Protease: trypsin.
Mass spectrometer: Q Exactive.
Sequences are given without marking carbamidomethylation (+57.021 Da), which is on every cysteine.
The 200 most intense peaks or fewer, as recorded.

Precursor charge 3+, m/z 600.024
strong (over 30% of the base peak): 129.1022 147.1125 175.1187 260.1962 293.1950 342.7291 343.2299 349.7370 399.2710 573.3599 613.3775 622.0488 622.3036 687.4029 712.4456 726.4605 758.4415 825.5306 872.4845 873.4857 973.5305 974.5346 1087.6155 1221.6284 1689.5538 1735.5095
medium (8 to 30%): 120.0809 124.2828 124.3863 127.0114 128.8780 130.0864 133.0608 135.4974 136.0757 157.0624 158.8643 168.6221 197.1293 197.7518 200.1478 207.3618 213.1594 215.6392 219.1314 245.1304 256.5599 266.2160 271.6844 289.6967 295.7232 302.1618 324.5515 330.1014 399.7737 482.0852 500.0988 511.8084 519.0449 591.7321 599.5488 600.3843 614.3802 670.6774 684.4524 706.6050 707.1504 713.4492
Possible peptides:
1) KRQTVVLTNANLAELK (confidence 0.99)
PTMs: none; Elemental formula: C78H140N24O24; Order not fixed by the main ion series: K1-V5, L12-E14
Marked peaks:
y1-18: 129.1022
y1-17: 130.0864
y1: 147.1125
y2: 260.1962
b9-18(2+): 511.8084
y5: 573.3599
b5: 613.3775
b5+i: 614.3802
a6: 684.4524
y6: 687.4029
b6: 712.4456
b6+i: 713.4492
y7: 758.4415
b7: 825.5306
y8: 872.4845
y8+i: 873.4857
y9: 973.5305
y9+i: 974.5346